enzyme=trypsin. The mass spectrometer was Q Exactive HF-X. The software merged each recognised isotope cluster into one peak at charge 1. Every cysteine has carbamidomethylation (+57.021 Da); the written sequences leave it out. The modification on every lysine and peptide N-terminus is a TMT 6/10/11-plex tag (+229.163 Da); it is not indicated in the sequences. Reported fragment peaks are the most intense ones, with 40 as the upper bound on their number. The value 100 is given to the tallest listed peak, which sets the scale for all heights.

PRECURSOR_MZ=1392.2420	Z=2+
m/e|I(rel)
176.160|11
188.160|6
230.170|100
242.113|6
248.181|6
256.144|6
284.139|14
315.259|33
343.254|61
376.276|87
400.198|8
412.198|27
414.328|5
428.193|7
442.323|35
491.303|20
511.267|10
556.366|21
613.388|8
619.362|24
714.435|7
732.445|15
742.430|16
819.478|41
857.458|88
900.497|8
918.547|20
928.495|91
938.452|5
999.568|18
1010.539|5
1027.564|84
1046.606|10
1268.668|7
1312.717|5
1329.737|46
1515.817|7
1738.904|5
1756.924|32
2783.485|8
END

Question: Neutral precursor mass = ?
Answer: Taking the proton mass 1.00728 off the m/z and then multiplying by 2 gives 2782.469 Da.

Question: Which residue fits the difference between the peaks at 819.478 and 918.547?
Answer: The gap is 99.069, which matches valine (V), residue mass 99.068.

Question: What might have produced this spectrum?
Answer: IVNGEDAVPGSWPWQVSLQDK (almost certain, 99%)

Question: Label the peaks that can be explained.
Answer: [(376.28, "y1"), (491.30, "y2"), (619.36, "y3"), (732.45, "y4"), (819.48, "y5"), (918.55, "y6"), (1046.61, "y7"), (1329.74, "y9"), (1515.82, "y10"), (1756.92, "y13"), (343.25, "b1"), (442.32, "b2"), (556.37, "b3"), (613.39, "b4"), (742.43, "b5"), (857.46, "b6"), (928.50, "b7"), (1027.56, "b8"), (1268.67, "b11"), (714.44, "y4-H2O"), (1312.72, "y9-NH3"), (1738.90, "y13-H2O"), (1010.54, "b8-NH3"), (315.26, "a1"), (414.33, "a2"), (900.50, "a7"), (999.57, "a8"), (2783.49, "prec"), (242.11, "int PGS"), (256.14, "int WP-CO"), (284.14, "int WP"), (412.20, "int PWQ"), (428.19, "int PGSW"), (511.27, "int PWQV"), (230.17, "intact tag")]

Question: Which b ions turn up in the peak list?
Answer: b1, b2, b3, b4, b5, b6, b7, b8 and b11.

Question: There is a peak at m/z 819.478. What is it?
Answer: m/z 819.478 is assigned as y5, that is, the last 5 residues (SLQDK), charge 1+.

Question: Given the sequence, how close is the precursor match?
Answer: Error 0.0 ppm vs. calculated m/z 1392.2421.

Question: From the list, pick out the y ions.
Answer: y1, y2, y3, y4, y5, y6, y7, y9, y10 and y13.